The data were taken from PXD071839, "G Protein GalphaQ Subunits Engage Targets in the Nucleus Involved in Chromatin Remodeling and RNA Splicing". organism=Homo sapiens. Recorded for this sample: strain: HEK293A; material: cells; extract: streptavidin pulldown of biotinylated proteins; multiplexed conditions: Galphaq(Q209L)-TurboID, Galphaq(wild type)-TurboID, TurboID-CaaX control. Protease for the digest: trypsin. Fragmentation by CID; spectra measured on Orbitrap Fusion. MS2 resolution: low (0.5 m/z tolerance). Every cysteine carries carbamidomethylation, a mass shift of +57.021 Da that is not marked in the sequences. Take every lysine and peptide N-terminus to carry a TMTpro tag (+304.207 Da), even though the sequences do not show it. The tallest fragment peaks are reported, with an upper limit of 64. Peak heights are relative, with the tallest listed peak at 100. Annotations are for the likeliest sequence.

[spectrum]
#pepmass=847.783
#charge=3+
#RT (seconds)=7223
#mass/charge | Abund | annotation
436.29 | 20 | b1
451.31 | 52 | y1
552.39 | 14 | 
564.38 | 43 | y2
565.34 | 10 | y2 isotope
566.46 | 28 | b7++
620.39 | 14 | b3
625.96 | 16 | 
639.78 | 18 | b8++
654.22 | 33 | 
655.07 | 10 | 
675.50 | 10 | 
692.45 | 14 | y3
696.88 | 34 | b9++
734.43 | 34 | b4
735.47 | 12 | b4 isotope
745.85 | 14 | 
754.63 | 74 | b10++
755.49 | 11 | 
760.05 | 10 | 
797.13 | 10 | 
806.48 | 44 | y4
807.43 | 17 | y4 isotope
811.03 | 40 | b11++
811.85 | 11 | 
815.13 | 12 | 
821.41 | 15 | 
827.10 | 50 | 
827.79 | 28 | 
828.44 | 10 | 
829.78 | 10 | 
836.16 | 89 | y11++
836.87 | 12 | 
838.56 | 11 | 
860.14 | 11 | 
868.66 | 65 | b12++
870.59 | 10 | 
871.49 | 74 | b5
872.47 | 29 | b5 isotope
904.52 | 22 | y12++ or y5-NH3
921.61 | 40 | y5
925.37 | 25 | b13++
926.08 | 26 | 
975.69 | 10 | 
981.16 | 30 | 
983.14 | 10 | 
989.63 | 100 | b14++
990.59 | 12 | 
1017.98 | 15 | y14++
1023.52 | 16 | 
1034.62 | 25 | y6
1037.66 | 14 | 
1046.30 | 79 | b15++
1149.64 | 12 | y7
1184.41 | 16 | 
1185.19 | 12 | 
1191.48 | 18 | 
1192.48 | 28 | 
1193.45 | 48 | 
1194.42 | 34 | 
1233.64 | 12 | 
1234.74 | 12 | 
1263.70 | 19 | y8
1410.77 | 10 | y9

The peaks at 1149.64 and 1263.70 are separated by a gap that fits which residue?
The match is asparagine (N): gap 114.06, residue mass 114.04.

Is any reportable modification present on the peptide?
No modification to report.

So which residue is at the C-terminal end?
Residue: lysine (K).

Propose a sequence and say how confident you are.
MALNHPYFNDLDNQIK
ID confidence: 99%

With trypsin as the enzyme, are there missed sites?
It has none.

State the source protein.
Cyclin-dependent kinase 1 (CDK1, P06493), residues 280 to 295.